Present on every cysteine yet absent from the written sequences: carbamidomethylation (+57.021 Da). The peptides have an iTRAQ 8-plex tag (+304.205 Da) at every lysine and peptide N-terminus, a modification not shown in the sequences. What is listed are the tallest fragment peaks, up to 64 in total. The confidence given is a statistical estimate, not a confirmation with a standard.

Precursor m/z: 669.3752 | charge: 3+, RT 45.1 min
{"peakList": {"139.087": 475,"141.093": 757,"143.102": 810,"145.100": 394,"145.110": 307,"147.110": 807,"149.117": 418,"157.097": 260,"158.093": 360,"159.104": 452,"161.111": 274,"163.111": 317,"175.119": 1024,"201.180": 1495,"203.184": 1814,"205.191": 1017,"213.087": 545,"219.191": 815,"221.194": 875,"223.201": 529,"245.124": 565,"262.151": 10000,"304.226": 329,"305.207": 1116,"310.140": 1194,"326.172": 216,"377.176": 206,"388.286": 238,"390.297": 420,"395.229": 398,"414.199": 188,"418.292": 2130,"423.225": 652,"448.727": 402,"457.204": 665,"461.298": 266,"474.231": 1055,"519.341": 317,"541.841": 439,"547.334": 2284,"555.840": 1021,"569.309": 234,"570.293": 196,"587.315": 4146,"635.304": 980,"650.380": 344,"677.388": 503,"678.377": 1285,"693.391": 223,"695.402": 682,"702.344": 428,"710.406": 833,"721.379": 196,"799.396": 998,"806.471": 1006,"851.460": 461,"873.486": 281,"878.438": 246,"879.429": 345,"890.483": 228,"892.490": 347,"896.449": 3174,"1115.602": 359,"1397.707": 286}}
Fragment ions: 158.093 (y1-NH3+); 175.119 (y1+); 213.087 (internal PD); 245.124 (y2-NH3+); 262.151 (y2+); 310.140 (internal PPD); 326.172 (internal PDI); 377.176 (y3+); 390.297 (a1+); 418.292 (b1+); 423.225 (internal PPDI); 448.727 (y8++); 457.204 (y4-NH3+); 474.231 (y4+); 519.341 (a2+); 547.334 (b2+); 555.840 (b4++); 569.309 (y5-H2O+); 570.293 (y5-NH3+); 587.315 (y5+); 635.304 (internal PPDIPD); 650.380 (a3+); 678.377 (b3+); 693.391 (internal EMK); 702.344 (y6+); 710.406 (b7++); 799.396 (y7+); 806.471 (b9-H2O++); 878.438 (y8-H2O+); 879.429 (y8-NH3+); 896.449 (y8+)
Interpretation: LEMKPPDIPDSR (prob. 99%)
PTMs: only the fixed ones
Calculated monoisotopic mass: 2005.1128 Da
Error: -4.5 ppm
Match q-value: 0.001
Protein match: Titin (A0A480SN35)
Residues: 4397-4408
Species: Sus scrofa
Observed mass: 2005.104 Da
Order not fixed by the main ion series: none

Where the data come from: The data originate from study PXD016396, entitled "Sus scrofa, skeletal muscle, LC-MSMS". The sample originates from Sus scrofa domesticus. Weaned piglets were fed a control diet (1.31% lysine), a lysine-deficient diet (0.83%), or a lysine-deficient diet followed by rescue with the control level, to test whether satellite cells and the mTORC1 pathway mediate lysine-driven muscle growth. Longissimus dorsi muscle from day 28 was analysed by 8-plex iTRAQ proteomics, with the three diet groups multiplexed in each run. Experimental condition: run type: fraction series; strain: Duroc x Landrace x Large White crossbred; material: longissimus dorsi skeletal muscle; multiplexed diets: control (1.31% lysine), lysine deficiency (0.83% lysine), lysine rescue, pooled reference; fraction: 12. The peptides come from proteins digested with trypsin. The mass spectrometer used was Orbitrap Fusion, with HCD as the fragmentation method.